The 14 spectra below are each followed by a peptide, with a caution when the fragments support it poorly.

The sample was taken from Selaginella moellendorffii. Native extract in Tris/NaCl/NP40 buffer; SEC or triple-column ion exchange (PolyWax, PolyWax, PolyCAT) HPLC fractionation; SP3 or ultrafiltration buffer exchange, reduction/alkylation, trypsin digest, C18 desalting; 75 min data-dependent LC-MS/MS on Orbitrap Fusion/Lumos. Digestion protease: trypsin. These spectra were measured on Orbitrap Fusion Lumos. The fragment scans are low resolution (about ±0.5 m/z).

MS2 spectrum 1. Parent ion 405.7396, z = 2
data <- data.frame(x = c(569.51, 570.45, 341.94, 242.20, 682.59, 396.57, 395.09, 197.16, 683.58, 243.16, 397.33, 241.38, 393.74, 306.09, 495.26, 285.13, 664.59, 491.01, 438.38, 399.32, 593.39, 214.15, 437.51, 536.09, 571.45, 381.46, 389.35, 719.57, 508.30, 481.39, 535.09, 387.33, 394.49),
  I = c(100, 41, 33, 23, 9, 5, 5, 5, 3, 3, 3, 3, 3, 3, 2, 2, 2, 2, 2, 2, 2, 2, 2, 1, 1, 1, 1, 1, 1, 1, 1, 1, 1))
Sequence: GALPPVEK 95%
PTMs: none | Elemental formula: C37H63N9O11 | Residues whose order the peaks leave open: G1-A2, P4-K8
Explained peaks:
b(3) 242.20
y(6) 2+ 341.94
y(5) 569.51
y(5) isotope 570.45
y(6) 682.59
y(6) isotope 683.58

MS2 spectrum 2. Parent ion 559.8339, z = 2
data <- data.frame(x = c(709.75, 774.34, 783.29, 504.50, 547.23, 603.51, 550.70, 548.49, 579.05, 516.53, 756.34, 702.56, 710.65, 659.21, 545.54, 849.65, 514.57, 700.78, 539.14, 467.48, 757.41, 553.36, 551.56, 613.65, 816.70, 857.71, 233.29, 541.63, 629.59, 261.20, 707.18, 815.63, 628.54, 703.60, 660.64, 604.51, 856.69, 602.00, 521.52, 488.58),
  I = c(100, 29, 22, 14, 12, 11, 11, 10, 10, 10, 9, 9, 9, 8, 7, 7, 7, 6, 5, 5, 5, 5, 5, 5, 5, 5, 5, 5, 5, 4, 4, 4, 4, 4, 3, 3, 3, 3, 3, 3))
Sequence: VGLFVVELSR 90%
PTMs: none | Elemental formula: C52H87N13O14 | Residues whose order the peaks leave open: V1-L3, E7-L8, S9-R10
Explained peaks:
y(4) 504.50
b(5) 516.53
y(5) 603.51
y(5) isotope 604.51
y(6) 702.56
y(6) isotope 703.60
y(7) 849.65
b(8) 857.71

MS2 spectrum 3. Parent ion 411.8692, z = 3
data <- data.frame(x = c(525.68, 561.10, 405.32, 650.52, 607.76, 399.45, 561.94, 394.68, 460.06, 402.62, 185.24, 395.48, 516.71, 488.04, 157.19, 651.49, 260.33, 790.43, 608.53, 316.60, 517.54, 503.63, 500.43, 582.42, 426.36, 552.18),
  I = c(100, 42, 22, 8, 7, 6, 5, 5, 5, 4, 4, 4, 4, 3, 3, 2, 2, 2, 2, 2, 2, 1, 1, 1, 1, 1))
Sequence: LAMDYNHEIK 99%
PTMs: none | Elemental formula: C54H84N14O17S | Residues whose order the peaks leave open: Y5-E8, I9-K10
Explained peaks:
a(2) 157.19
b(2) 185.24
y(2) 260.33
y(6) 2+ 402.62
y(7) 2+ 460.06
b(8) 2+ 488.04
y(8) 2+ 525.68
y(9) 2+ 561.10

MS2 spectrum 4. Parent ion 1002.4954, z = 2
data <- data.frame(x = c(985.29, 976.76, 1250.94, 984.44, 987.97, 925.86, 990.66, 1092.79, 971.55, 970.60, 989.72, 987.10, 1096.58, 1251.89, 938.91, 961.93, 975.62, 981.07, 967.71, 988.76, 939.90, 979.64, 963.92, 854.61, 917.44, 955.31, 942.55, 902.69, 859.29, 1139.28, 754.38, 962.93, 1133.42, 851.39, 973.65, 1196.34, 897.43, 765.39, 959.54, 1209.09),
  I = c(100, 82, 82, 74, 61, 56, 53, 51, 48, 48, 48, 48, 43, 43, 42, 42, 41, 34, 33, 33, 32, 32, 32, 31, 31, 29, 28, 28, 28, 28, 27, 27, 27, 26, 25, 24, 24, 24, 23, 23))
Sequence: VPDPSEEPVEAPSPIPSEK 60%; alternatively another sequence or form 40%
Explained peaks:
b(7) 754.38
b(8) 851.39
y(8) 854.61
y(9) 925.86
y(12) 1250.94
y(12) isotope 1251.89

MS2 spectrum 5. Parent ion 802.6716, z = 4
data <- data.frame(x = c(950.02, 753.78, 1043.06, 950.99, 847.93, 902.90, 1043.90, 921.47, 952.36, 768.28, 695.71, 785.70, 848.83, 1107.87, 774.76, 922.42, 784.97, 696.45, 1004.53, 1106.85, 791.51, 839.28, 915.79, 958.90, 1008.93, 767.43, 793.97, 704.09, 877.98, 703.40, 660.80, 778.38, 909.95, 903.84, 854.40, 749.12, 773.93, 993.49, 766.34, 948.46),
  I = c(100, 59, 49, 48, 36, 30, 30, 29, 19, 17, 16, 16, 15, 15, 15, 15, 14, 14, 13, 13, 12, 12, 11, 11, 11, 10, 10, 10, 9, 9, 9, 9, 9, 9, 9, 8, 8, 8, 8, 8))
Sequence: VVHEIATASSEWGFFQVINHGIDVAKPQK 90%
PTMs: none | Elemental formula: C147H223N39O42 | Residues whose order the peaks leave open: V1-W12, G13-F14, Q16-K29
Explained peaks:
y(7)-H2O or y(20) 3+ 767.43
y(14) 2+ 773.93
y(15) 2+ 847.93
y(17) 2+ 950.02

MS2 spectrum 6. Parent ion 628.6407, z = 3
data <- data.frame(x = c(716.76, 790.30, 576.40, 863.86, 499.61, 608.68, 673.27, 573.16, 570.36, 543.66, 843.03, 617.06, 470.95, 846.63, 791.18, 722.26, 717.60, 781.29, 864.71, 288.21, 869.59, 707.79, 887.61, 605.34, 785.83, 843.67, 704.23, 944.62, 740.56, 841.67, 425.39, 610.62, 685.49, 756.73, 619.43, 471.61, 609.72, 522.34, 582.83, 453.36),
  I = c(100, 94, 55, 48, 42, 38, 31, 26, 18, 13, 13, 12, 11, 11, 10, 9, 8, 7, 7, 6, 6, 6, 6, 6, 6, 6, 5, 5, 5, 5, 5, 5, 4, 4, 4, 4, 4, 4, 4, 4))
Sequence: ASFFSEAFGPSPHYAIR 99%
PTMs: none | Elemental formula: C89H122N22O24 | Residues whose order the peaks leave open: A1-S2, P10-R17
Explained peaks:
b(4) 453.36
y(8) 2+ 470.95
y(9) 2+ 499.61
y(10) 2+ 573.16
y(15) 3+ 576.40
y(11) 2+ 608.68
y(12) 2+ 673.27
y(13) 2+ 716.76
b(7)-H2O 722.26
y(14) 2+ 790.30
b(16)-H2O 2+ 846.63
y(15) 2+ 863.86
b(9) 944.62

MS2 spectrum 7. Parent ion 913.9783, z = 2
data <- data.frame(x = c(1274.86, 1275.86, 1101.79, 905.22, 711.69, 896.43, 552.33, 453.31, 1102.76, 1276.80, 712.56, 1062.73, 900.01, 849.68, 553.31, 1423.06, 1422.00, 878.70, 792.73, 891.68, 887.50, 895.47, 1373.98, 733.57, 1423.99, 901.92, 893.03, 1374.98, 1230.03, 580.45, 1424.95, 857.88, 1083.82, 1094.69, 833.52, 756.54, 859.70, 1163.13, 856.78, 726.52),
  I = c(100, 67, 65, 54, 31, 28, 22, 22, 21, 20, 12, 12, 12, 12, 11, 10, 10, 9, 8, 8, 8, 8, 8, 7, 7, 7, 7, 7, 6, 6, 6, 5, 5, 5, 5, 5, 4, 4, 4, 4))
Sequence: ENSGPLKPGVDSIEGTVK 90%
PTMs: none | Elemental formula: C78H131N21O29 | Residues whose order the peaks leave open: S3-L6, P8-D11, S12-K18
Explained peaks:
b(6)-H2O 580.45
y(14)-H2O 2+ 711.69
b(7) 726.52
y(7) 733.57
y(16) 2+ 792.73
y(17) 2+ 849.68
prec-H2O 2+ 905.22
y(11)-H2O 1083.82
b(11) 1094.69
y(11) 1101.79
y(11) isotope 1102.76
y(12) 1230.03
y(14)-H2O 1422.00
y(14)-NH3 1423.06

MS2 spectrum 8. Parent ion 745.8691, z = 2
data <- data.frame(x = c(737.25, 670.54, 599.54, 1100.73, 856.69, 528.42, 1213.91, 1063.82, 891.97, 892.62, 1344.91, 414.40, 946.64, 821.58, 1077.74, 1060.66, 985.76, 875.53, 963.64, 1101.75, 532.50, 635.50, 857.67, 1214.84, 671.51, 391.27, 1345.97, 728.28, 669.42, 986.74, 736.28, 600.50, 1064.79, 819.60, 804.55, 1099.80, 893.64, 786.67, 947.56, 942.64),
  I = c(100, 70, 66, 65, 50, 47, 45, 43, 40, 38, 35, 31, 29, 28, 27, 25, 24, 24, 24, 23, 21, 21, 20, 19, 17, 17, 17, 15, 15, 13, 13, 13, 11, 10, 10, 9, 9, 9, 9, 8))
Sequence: NYLDEWAANPAVK 99%
PTMs: none | Elemental formula: C68H99N17O21 | Residues whose order the peaks leave open: N1-Y2, P10-V12
Explained peaks:
b(3) 391.27
y(4) 414.40
y(5) 528.42
y(6) 599.54
y(6) isotope 600.50
b(5) 635.50
y(7) 670.54
y(7) isotope 671.51
prec-H2O 2+ 737.25
b(6)-NH3 804.55
b(6) 821.58
y(8) 856.69
y(8) isotope 857.67
b(7)-NH3 875.53
b(7) 892.62
b(7) isotope 893.64
b(8)-NH3 946.64
b(8)-NH3 isotope 947.56
b(8) 963.64
y(9) 985.76
y(9) isotope 986.74
b(9)-NH3 1060.66
b(9) 1077.74
y(10) 1100.73
y(10) isotope 1101.75
y(11) 1213.91
y(11) isotope 1214.84
b(12) 1344.91
b(12) isotope 1345.97

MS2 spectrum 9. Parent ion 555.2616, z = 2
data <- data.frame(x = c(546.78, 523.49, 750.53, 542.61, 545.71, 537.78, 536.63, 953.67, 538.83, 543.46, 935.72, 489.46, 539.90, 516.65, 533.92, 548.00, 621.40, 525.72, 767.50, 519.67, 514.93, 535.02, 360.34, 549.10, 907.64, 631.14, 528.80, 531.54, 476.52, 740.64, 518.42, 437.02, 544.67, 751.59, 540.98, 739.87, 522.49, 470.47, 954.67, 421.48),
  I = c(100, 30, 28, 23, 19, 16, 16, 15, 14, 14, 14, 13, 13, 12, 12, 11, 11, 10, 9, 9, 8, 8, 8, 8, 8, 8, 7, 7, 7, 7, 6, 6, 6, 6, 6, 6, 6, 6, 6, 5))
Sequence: RFMGEEGQR 95%
PTMs: none | Elemental formula: C45H72N16O15S | Residues whose order the peaks leave open: F2-E5, G7-Q8
Explained peaks:
y(3) 360.34
y(4) 489.46
b(5) 621.40
b(6) 750.53
b(6) isotope 751.59
a(8) 907.64
b(8) 935.72
y(8) 953.67
y(8) isotope 954.67

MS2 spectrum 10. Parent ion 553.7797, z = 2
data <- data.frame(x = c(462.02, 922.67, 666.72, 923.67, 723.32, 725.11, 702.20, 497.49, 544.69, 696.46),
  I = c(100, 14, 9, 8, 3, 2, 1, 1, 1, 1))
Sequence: LAPEWYAEK 90%
PTMs: none | Elemental formula: C53H75N11O15 | Residues whose order the peaks leave open: L1-A2, P3-K9
Explained peaks:
y(7) 2+ 462.02
y(7) 922.67
y(7) isotope 923.67

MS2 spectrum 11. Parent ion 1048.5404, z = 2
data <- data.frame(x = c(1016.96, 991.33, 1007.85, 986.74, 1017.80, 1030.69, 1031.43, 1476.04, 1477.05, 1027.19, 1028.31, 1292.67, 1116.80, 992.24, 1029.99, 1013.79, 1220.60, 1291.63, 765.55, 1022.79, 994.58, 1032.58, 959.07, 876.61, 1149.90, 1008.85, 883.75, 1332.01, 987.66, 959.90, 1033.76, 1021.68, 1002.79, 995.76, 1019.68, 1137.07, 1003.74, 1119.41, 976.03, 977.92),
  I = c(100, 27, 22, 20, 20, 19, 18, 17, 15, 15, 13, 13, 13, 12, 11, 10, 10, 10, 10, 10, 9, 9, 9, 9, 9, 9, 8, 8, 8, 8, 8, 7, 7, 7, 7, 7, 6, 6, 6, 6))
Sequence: DRPFVTSSIIGATTM(ox)DQLK 60%; alternatively another sequence or form 40%
Explained peaks:
y(18) 2+ 991.33
b(10) 1116.80

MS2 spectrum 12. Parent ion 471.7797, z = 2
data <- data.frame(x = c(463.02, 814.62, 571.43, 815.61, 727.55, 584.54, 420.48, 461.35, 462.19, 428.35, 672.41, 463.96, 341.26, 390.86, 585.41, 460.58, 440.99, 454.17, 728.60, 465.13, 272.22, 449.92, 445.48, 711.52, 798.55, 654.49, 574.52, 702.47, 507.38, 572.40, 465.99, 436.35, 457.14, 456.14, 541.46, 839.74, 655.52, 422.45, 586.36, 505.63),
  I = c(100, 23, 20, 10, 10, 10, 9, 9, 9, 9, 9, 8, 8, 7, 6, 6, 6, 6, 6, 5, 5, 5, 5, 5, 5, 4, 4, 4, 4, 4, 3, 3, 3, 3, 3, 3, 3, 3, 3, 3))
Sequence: KSWLPGVR 95%
PTMs: none | Elemental formula: C44H71N13O10 | Residues whose order the peaks leave open: P5-R8
Explained peaks:
y(4) 428.35
prec-H2O 2+ 463.02
y(5) 541.46
a(5) 584.54
y(6) 727.55
y(6) isotope 728.60
y(7) 814.62
y(7) isotope 815.61

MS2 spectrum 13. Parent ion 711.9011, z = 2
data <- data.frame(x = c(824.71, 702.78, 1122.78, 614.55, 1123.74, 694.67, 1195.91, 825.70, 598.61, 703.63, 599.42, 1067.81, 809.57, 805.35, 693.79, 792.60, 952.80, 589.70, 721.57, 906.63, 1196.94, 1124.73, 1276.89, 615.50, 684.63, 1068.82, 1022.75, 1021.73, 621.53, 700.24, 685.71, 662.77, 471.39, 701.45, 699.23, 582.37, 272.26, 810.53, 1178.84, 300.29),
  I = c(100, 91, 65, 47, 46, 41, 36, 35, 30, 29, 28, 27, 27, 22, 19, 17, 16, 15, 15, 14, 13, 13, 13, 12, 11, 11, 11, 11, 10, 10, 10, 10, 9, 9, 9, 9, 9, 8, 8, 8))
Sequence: VQQDQPLPSALVK 99%
PTMs: none | Elemental formula: C63H107N17O20 | Residues whose order the peaks leave open: P6-L7, S9-V12
Explained peaks:
b(5) 2+ 300.29
b(4) 471.39
b(5)-NH3 582.37
y(11)-H2O 2+ 589.70
y(11) 2+ 598.61
b(5) 599.42
y(6) 614.55
y(6) isotope 615.50
y(12) 2+ 662.77
prec-H2O 2+ 702.78
b(7)-NH3 792.60
b(7) 809.57
b(7) isotope 810.53
y(8) 824.71
y(8) isotope 825.70
b(8) 906.63
y(9) 952.80
y(10) 1067.81
y(10) isotope 1068.82
y(11)-NH3 1178.84
y(11) 1195.91
y(11) isotope 1196.94
b(12) 1276.89

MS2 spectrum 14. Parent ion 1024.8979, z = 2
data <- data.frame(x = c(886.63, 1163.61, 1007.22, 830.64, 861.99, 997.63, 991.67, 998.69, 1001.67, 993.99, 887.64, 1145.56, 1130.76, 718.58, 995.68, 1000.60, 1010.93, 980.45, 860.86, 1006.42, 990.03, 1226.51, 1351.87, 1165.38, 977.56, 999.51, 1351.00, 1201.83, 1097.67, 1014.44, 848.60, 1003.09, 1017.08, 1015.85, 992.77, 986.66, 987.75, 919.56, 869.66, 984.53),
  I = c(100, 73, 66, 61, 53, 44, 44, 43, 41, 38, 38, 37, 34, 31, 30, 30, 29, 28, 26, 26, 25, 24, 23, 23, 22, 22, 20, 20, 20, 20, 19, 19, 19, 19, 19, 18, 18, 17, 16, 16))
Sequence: DDDEEDEADEPATNQAER 90%
PTMs: none | Elemental formula: C78H117N23O42 | Residues whose order the peaks leave open: D1-E7, D9-E10, P11-A12, T13-R18
Explained peaks:
y(6) 718.58
b(7) 848.60
y(8)-NH3 869.66
y(8) 886.63
y(8) isotope 887.64
b(8) 919.56
y(10) 1130.76
b(10)-H2O 1145.56
b(10) 1163.61
y(11) 1201.83